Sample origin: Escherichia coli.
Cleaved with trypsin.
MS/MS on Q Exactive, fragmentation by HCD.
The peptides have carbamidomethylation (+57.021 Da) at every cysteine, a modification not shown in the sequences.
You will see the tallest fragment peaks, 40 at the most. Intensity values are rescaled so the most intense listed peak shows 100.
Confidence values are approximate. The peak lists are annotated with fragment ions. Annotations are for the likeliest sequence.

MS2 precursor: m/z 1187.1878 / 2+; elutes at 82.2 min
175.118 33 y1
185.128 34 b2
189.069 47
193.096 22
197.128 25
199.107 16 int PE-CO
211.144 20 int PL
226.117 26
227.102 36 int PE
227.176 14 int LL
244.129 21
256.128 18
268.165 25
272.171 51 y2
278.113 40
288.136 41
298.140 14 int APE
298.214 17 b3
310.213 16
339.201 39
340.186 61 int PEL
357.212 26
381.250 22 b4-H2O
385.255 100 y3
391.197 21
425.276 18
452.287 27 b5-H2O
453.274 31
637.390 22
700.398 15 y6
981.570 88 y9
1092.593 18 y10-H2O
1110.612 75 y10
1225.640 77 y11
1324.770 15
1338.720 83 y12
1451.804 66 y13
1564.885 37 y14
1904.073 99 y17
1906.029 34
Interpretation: ALLTAPELLLLDEPLASLDIPR (very strong)
Elemental formula: C109H185N25O33
Precursor error: +1.8 ppm
Matched intensity: 67%
Bonds covered: 13 of 21
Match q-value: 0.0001
Protein: Molybdenum import ATP-binding protein ModC (modC, Q8X4V7)
Protein positions: 142-163
Organism: Escherichia coli
Measured neutral mass: 2372.361 Da